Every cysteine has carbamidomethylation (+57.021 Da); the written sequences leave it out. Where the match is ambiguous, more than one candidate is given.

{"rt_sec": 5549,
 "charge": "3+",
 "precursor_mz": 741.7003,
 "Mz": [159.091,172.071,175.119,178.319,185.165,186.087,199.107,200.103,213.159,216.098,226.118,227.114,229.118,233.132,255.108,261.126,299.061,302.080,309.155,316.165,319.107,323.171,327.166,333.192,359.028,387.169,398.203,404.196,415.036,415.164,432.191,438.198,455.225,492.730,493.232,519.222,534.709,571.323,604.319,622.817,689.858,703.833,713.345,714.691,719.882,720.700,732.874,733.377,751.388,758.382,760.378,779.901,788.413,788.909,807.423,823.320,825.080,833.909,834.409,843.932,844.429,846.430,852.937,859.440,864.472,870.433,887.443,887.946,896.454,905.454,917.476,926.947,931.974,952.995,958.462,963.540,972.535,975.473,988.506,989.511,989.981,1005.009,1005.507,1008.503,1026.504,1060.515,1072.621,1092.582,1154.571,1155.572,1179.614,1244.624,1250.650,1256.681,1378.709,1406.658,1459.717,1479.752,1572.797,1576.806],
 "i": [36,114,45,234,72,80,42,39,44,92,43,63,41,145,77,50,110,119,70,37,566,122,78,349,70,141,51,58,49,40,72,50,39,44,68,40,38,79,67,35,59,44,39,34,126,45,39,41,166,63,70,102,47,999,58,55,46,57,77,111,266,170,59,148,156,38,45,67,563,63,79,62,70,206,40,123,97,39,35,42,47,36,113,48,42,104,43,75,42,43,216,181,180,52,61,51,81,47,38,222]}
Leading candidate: GNM[Oxidation]ISQPTQASEVIFRDWK (99%)
Calculated monoisotopic mass: 2222.0790 Da
Error: +0.0 ppm
Intensity explained: 62%
Stretches of unproven order: G1-N2, R16-D17, W18-K19
Interpreted peaks:
159.09 → W immonium
172.07 → b2
185.17 → int VI-CO
199.11 → int PT
200.10 → int QA
213.16 → int VI
216.10 → y3-NH3++
226.12 → int QP
229.12 → int EV
233.13 → int M[Oxidation]I-CO
255.11 → b3-CH4SO
261.13 → int M[Oxidation]I
302.08 → b3-NH3
309.16 → int QPT-H2O
316.17 → y2-NH3
319.11 → b3
327.17 → int QPT
333.19 → y2
398.20 → int PTQA
404.20 → a4
415.16 → b4-NH3
432.19 → b4
455.23 → b5-CH4SO
519.22 → b5
604.32 → y4
689.86 → y11++
733.38 → y5-H2O
751.39 → y5
779.90 → y13-H2O++
788.91 → y13++
843.93 → y14-H2O++
844.43 → y14-NH3++
852.94 → y14++
864.47 → y6
887.44 → y15-H2O++
887.95 → y15-NH3++
896.45 → y15++
953.00 → y16++
963.54 → y7
1026.50 → y17++
1092.58 → y8
1179.61 → y9
1250.65 → y10
1378.71 → y11
1479.75 → y12
1576.81 → y13

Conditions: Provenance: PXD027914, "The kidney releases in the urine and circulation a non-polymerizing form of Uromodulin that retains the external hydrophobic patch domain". The sample: organism: Homo sapiens; method: Orbitrap Fusion Lumos, trypsin digest, EThcD. Enzyme: trypsin. Method used for fragmentation: HCD.